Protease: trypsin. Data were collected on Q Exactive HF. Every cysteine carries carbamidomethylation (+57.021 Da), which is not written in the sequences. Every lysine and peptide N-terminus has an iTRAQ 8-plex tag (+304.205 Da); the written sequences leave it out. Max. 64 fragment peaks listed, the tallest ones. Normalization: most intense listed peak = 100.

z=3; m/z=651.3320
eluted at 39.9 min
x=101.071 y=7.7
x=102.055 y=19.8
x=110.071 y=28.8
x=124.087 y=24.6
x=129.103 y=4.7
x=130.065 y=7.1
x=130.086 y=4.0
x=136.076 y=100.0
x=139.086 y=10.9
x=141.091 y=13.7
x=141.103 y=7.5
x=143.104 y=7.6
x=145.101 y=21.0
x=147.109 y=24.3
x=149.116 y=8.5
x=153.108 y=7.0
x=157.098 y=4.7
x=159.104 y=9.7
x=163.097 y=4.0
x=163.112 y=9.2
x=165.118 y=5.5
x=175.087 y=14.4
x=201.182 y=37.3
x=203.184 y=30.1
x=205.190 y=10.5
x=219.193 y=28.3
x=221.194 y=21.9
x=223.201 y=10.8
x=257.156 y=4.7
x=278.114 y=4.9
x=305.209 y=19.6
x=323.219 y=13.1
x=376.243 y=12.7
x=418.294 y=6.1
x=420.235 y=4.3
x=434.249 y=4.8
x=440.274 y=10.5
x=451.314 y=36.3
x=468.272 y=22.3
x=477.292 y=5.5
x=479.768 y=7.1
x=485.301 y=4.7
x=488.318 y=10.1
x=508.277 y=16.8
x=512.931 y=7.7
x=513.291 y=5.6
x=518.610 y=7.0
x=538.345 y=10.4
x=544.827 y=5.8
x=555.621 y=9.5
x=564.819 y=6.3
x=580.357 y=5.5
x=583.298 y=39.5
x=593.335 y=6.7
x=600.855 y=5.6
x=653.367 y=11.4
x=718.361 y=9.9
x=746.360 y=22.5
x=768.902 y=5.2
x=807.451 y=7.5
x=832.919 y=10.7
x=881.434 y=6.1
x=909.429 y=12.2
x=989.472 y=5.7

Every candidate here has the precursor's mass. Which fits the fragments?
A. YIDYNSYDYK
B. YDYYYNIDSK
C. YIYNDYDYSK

Selected: B, YDYYYNIDSK.

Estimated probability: 99%
Fragment matches:
imm. Y: 136.08
whole tag: 305.21
a1: 440.27
y1: 451.31
b1: 468.27
y2: 538.35
b2: 583.30
y3: 653.37
a3: 718.36
b3: 746.36
b4: 909.43